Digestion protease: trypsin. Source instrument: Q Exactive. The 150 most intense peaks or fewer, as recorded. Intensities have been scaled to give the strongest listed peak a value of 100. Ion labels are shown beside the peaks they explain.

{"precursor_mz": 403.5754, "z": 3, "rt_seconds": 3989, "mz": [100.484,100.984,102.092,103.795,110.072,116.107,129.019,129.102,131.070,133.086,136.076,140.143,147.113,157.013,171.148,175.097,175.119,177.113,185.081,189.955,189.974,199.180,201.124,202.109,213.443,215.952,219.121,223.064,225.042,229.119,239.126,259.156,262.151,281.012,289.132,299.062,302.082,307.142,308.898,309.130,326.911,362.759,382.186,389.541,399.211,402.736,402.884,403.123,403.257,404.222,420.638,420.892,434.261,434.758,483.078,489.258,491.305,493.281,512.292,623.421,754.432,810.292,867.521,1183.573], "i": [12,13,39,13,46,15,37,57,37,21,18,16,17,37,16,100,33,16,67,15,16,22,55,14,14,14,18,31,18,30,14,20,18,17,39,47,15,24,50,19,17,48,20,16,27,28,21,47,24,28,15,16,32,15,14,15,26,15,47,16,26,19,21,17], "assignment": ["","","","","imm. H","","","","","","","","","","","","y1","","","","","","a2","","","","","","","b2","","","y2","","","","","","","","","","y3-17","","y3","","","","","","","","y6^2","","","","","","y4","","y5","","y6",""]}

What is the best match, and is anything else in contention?
LDILK[+114.0429]IHSR, confident

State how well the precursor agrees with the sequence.
The theoretical m/z is 403.5752, which gives an error of +0.5 ppm.

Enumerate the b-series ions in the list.
b2.